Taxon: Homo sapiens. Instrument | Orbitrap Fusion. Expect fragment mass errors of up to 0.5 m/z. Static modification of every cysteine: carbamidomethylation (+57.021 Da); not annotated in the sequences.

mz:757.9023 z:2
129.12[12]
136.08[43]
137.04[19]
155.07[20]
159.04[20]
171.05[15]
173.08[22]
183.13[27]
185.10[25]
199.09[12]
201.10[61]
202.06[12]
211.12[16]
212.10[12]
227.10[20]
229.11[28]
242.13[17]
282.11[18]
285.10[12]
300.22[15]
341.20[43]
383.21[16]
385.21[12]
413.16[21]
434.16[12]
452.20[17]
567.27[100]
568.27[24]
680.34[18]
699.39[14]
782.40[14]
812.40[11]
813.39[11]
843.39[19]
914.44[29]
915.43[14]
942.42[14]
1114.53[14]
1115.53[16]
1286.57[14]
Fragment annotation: 155.07 is y1 +K[Label:13C(6)15N(2)], 341.20 is y2 +W, 567.27 is y4 +PE, 680.34 is y5 +L, 843.39 is y6 +Y, 914.44 is y7 +A, 1114.53 is y9 +SL, 1286.57 is y11 +AT, 229.11 is b2 +EV, 300.22 is b3 +A, 452.20 is y3-H2O, 413.16 is y6-H2O(2+), 211.12 is b2-H2O, 282.11 is b3-H2O, 383.21 is b4-H2O, 201.10 is a2, 136.08 is imm Y, 159.04 is imm W, 568.27 is y4 13C, 915.43 is y7 13C
Plausible peptides: {"EVATSLAYLPEWK[Label:13C(6)15N(2)]": "99%"}
Molecular formula: C65[13C]6H107N13[15N]2O21; Intensity explained: 64%; Organism: Homo sapiens; Stretches of unproven order: E1-V2, S5-L6, P10-E11